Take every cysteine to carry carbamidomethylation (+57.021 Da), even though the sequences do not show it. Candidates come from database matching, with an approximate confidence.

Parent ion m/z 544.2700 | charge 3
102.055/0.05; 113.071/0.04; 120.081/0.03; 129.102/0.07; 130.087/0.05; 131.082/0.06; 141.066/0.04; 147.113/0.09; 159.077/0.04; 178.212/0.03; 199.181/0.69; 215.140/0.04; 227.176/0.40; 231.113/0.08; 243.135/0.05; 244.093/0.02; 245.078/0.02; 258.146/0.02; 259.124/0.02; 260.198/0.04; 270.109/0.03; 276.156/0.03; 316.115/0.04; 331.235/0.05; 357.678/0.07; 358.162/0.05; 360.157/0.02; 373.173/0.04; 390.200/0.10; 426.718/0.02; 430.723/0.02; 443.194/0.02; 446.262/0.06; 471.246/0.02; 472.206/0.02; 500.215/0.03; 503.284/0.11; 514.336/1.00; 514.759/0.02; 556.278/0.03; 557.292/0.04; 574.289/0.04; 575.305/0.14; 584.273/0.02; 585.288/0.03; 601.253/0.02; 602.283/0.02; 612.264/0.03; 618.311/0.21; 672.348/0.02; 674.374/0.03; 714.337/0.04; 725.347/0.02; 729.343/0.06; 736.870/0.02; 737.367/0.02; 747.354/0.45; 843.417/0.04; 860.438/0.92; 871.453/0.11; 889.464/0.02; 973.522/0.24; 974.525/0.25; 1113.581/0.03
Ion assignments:
102.055	Imm-E
129.102	y1-H2O
130.087	y1-NH3
147.113	y1
258.146	y2-H2O
276.156	y2
358.162	IED internal
373.173	y3-NH3
390.200	y3
430.723	y7++
471.246	LIED internal
472.206	EDLN internal
503.284	y4
618.311	y5
729.343	y6-H2O
747.354	y6
843.417	y7-NH3
860.438	y7
973.522	y8
974.525	y8 13C
Peptide: [Acetyl]-CDARILIEDLNEK
Probability: 90%
PTMs: acetylation on the N-terminus | Formula: C68H115N19O25S | Mass error: -9.2 ppm | Share of listed intensity explained: 44% | Bond coverage: 8 of 12 | Residues whose order the peaks leave open: C1-I5

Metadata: Origin (species): Borreliella burgdorferi. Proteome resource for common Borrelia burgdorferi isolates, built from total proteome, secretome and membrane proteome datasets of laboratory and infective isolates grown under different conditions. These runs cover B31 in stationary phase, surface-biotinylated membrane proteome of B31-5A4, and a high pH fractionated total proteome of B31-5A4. Recorded for this sample: run type: fraction series; strain: B31-5A4; extract: total proteome, high pH reversed-phase fractionation; fraction: fraction 10.